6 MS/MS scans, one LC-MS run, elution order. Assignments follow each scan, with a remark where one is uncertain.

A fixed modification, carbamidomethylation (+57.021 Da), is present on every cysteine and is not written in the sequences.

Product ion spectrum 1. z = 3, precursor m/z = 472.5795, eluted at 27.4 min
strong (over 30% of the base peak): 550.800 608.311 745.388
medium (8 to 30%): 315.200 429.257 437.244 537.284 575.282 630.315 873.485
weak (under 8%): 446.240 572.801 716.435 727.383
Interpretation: GVDAAEKGLEAAER (prob. 99%)
Annotated peaks: 437.24 is y8++ | 446.24 is y4 | 537.28 is y10++ | 572.80 is y11++ | 575.28 is y5 | 630.32 is y12++ | 727.38 is y7-H2O | 745.39 is y7 | 873.49 is y8

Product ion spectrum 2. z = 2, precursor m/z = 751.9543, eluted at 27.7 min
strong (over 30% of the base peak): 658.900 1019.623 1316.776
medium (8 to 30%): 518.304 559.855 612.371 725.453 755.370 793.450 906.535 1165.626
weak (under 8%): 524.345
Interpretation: SVPTVIIFKGGEKK (prob. 90%)
Annotated peaks: 524.35 is int. PTVII | 559.86 is y10++ | 658.90 is y12++ | 793.45 is y7 | 906.54 is y8 | 1019.62 is y9 | 1316.78 is y12

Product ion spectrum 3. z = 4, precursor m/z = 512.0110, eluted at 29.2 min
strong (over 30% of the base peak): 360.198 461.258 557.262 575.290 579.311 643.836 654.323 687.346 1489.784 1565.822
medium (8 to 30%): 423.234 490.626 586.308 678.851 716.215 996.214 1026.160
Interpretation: FKFYKINTDESPNTANR (prob. 90%)
Annotated peaks: 360.20 is y3 | 423.23 is b3 | 461.26 is y4 | 575.29 is y5 | 579.31 is b9++ | 586.31 is b4 | 643.84 is b10++ | 654.32 is y6-H2O | 687.35 is b11++

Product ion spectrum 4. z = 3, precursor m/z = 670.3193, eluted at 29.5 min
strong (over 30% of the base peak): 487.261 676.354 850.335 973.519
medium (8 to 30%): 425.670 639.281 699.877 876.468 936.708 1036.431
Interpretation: M(ox)SKNEEDVSPSLEGLTEK (prob. 60%)
Annotated peaks: 425.67 is b7++ | 487.26 is y9++ | 676.35 is y6 | 850.34 is b7 | 876.47 is y8 | 973.52 is y9 | 1036.43 is b9

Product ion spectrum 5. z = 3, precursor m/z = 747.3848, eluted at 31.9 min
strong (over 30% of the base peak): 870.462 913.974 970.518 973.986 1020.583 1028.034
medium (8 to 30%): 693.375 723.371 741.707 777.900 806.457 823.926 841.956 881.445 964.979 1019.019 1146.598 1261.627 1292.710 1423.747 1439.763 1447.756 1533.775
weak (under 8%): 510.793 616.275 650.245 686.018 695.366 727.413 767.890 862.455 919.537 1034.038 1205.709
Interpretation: GQDLSGKDFSGQTLIRQDFK (prob. 99%)
Annotated peaks: 510.79 is y8++ | 693.38 is y5 | 741.71 is prec-NH3+++ | 777.90 is y13++ | 806.46 is y6 | 841.96 is y14++ | 870.46 is y15++ | 913.97 is y16++ | 919.54 is y7 | 964.98 is b18-H2O++ | 970.52 is y17++ | 973.99 is b18++ | 1019.02 is y18-H2O++ | 1020.58 is y8 | 1028.03 is y18++ | 1292.71 is y11 | 1439.76 is y12

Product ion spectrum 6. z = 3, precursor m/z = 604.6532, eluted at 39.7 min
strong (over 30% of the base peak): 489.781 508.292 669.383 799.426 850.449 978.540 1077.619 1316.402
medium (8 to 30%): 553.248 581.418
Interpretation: DVMEFLVKQDVVAYR (prob. 90%)
Annotated peaks: 489.78 is y8++ | 508.29 is y4 | 669.38 is y11++ | 799.43 is y13++ | 850.45 is y7 | 978.54 is y8 | 1077.62 is y9

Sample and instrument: In terms of species, the sample is from Arabidopsis thaliana. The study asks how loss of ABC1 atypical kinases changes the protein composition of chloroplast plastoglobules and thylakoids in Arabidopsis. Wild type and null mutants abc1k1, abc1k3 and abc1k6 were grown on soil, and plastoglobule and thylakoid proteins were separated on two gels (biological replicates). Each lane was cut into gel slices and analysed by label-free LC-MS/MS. Sample conditions: strain: Col-0; time: 2.5 weeks growth; medium: soil, 16 hour photoperiod. enzyme=trypsin. Recorded on Q Exactive.